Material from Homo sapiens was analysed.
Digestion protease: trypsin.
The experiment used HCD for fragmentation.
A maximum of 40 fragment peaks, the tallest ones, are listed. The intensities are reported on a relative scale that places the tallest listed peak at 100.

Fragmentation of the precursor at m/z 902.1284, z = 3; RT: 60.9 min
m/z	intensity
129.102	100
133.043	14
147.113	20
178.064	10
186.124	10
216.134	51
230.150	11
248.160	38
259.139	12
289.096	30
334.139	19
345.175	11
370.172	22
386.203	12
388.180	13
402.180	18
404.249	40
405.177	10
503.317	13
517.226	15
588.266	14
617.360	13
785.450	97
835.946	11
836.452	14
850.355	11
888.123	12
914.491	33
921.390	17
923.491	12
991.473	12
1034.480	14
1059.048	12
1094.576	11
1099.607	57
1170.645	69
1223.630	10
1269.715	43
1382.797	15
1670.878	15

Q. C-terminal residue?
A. K (lysine).

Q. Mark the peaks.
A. 147.113 [y1]; 248.160 [y2]; 404.249 [y4]; 503.317 [y5]; 617.360 [y6]; 785.450 [y8]; 914.491 [y9]; 1099.607 [y11]; 1170.645 [y12]; 1269.715 [y13]; 1382.797 [y14]; 1670.878 [y16]; 835.946 [y16++]; 1059.048 [y20++]; 1094.576 [y21++]; 259.139 [b2]; 388.180 [b3]; 517.226 [b4]; 588.266 [b5]; 850.355 [b7]; 921.390 [b8]; 1034.480 [b9]; 129.102 [y1-H2O]; 230.150 [y2-H2O]; 370.172 [b3-H2O]; 186.124 [GK internal]; 289.096 [C(cam)Q internal]; 334.139 [AFD internal]; 386.203 [AGKE internal]; 402.180 [IC(cam)Q internal]; 405.177 [AFDA internal]; 133.043 [Imm-C(cam)]; 836.452 [y16++ 13C]

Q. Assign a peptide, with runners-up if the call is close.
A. (carb)-SKEEAFDAIC(cam)QLVAGKEPANVGVTK (0.99)

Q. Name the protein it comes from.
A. Tubulin polymerization-promoting protein family member 3 (TPPP3, Q9BW30), residues 91 to 115.